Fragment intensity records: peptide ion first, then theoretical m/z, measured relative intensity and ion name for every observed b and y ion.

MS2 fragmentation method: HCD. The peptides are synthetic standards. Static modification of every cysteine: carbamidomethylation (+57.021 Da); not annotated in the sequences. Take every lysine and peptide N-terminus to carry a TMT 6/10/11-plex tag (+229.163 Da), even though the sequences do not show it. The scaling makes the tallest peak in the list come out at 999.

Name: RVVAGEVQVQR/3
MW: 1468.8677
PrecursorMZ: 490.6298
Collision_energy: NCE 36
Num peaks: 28
175.119 539 y1+
193.639 140 b1++
243.174 60 b2++
292.708 70 b3++
303.178 150 y2+
315.190 30 y5++
328.226 50 b4++
356.737 80 b5++
386.271 20 b1+
402.246 300 y3+
421.258 679 b6++
470.793 360 b7++
530.305 509 y4+
534.822 999 b8++
584.356 210 b9++
629.373 280 y5+
648.385 120 b10++
655.445 10 b4+
712.467 20 b5+
758.416 50 y6+
815.437 160 y7+
841.509 120 b6+
886.474 100 y8+
940.578 50 b7+
985.543 40 y9+
1068.636 50 b8+
1084.611 20 y10+
1167.705 10 b9+

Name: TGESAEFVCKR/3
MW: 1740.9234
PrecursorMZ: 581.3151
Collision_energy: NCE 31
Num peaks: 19
175.119 250 y1+
266.692 50 y2++
331.218 90 b1+
346.707 20 y3++
396.242 20 y4++
469.776 999 y5++
517.282 170 b3+
534.297 20 y6++
569.816 60 y7++
604.314 90 b4+
613.332 440 y8++
677.853 30 y9++
692.407 20 y3+
706.364 410 y10++
784.413 460 b10++
804.394 709 b6+
938.544 20 y5+
951.462 220 b7+
1050.531 60 b8+

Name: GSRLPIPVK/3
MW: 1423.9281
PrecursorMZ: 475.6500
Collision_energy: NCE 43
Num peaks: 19
265.666 609 b3++
286.702 40 y3++
287.192 90 b1+
322.208 60 b4++
370.734 140 b5++
374.224 130 b2+
376.276 769 y1+
427.276 70 b6++
475.344 340 y2+
475.803 80 b7++
525.337 30 b8++
530.325 90 b3+
572.397 999 y3+
643.409 20 b4+
685.481 50 y4+
740.462 40 b5+
782.534 70 y5+
853.546 40 b6+
895.618 20 y6+

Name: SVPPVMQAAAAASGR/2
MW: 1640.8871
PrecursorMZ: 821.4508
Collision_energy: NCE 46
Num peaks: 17
175.119 140 y1+
232.140 30 y2+
317.202 999 b1+
319.172 40 y3+
390.210 50 y4+
416.271 270 b2+
461.247 60 y5+
532.284 50 y6+
603.321 60 y7+
674.358 80 y8+
709.445 130 b5+
802.417 60 y9+
840.485 40 b6+
933.457 80 y10+
1032.526 30 y11+
1129.578 60 y12+
1226.631 80 y13+

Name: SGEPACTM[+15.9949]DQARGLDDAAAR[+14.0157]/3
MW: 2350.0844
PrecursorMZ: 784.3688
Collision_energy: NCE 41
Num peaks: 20
189.135 739 y1+
260.172 30 y2+
317.202 210 b1+
331.209 40 y3+
374.224 180 b2+
402.246 879 y4+
479.757 50 y9++
503.266 999 b3+
515.275 50 y10++
517.273 480 y5+
579.305 669 y11++
600.319 80 b4+
632.300 90 y6+
636.818 100 y12++
671.356 440 b5+
745.384 60 y7+
802.405 350 y8+
831.387 160 b6+
932.435 80 b7+
975.430 40 b16++

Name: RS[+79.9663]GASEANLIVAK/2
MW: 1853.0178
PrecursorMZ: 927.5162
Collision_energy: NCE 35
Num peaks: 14
376.276 999 y1+
386.271 320 b1+
447.313 889 y2+
541.745 110 b8++
546.381 440 y3+
598.287 60 b9++
654.829 30 b10++
659.465 130 y4+
772.549 60 y5+
886.592 50 y6+
957.629 90 y7+
1173.704 20 y9+
1301.763 80 y11+
1308.651 30 b10+

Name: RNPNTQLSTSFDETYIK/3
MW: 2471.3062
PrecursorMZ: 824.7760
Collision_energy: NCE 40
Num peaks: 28
193.639 30 b1++
250.661 30 b2++
356.209 60 b4++
376.276 999 y1+
386.271 160 b1+
406.732 130 b5++
470.762 609 b6++
489.360 599 y2+
500.314 140 b2+
527.304 200 b7++
570.820 220 b8++
597.367 20 b3+
621.344 60 b9++
652.423 330 y3+
664.860 60 b10++
711.410 50 b4+
738.394 30 b11++
753.471 230 y4+
795.907 160 b12++
812.458 50 b5+
860.429 40 b13++
882.513 120 y5+
940.516 110 b6+
997.540 80 y6+
1053.600 20 b7+
1144.609 30 y7+
1231.641 20 y8+
1590.807 20 b12+

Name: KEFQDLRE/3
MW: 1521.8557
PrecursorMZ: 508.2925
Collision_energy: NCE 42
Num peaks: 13
148.060 30 y1+
294.218 30 b1++
304.162 40 y2+
358.739 170 b2++
417.246 829 y3+
432.273 140 b3++
496.302 140 b4++
532.273 30 y4+
553.816 999 b5++
610.358 50 b6++
660.331 20 y5+
807.400 50 y6+
936.442 40 y7+

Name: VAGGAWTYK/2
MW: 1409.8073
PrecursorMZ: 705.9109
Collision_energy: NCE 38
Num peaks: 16
329.239 999 b1+
376.276 689 y1+
400.276 450 b2+
457.297 190 b3+
514.319 320 b4+
539.339 490 y2+
585.356 569 b5+
640.387 450 y3+
771.435 280 b6+
826.466 230 y4+
872.483 220 b7+
897.503 60 y5+
954.525 80 y6+
1011.546 190 y7+
1035.546 70 b8+
1082.583 380 y8+

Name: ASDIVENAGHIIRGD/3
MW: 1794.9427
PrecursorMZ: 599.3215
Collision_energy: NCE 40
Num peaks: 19
134.045 20 y1+
301.207 60 b1+
347.167 80 y3+
355.701 120 y6++
384.212 40 y7++
388.239 30 b2+
460.251 200 y4+
503.266 999 b3+
573.336 330 y5+
616.350 729 b4+
710.394 120 y6+
715.419 290 b5+
767.416 250 y7+
838.453 120 y8+
844.461 170 b6+
952.496 120 y9+
958.504 70 b7+
1081.538 120 y10+
1086.563 30 b9+

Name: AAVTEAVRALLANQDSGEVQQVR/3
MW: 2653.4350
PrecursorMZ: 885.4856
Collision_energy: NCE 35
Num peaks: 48
175.119 599 y1+
274.187 90 y2+
301.207 390 b1+
372.244 360 b2+
402.246 80 y3+
471.313 280 b3+
514.309 220 b8++
530.305 110 y4+
549.827 80 b9++
572.361 110 b4+
606.369 180 b10++
629.373 300 y5+
662.911 250 b11++
698.430 200 b12++
701.403 300 b5+
755.451 170 b13++
758.416 30 y6+
772.440 320 b6+
815.437 120 y7+
819.480 140 b14++
871.509 230 b7+
876.994 869 b15++
892.474 30 y16++
902.469 999 y8+
920.510 90 b16++
942.008 30 y17++
949.021 110 b17++
977.527 280 y18++
1013.542 539 b18++
1017.496 190 y9+
1042.048 70 y19++
1063.076 170 b19++
1092.572 210 y20++
1127.105 150 b20++
1142.106 150 y21++
1145.555 90 y10+
1177.625 310 y22++
1191.135 90 b21++
1211.731 30 b10+
1240.669 140 b22++
1259.597 160 y11+
1324.815 30 b11+
1330.635 210 y12+
1395.852 20 b12+
1443.719 100 y13+
1509.895 10 b13+
1556.803 60 y14+
1627.840 100 y15+

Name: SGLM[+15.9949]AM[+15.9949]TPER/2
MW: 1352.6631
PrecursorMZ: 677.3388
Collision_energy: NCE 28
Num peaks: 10
175.119 999 y1+
317.202 400 b1+
374.224 100 b2+
401.214 500 y3+
487.308 200 b3+
502.262 100 y4+
634.343 100 b4+
649.297 100 y5+
953.463 200 b7+
1179.559 100 b9+

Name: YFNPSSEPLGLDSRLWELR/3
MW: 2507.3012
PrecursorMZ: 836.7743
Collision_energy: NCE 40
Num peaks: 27
175.119 799 y1+
288.203 889 y2+
393.234 559 b1+
417.246 50 y3+
480.275 659 y7++
540.302 360 b2+
603.325 140 y4+
654.345 999 b3+
679.383 30 y11++
716.409 210 y5+
727.909 370 y12++
792.431 60 y13++
838.430 150 b5+
879.463 40 y15++
896.957 40 b14++
925.462 110 b6+
927.989 140 y16++
959.542 210 y7+
985.010 50 y17++
1054.504 300 b7+
1058.545 170 y18++
1074.569 190 y8+
1111.060 70 b17++
1167.602 170 b18++
1187.653 60 y9+
1264.641 50 b9+
1549.774 40 b12+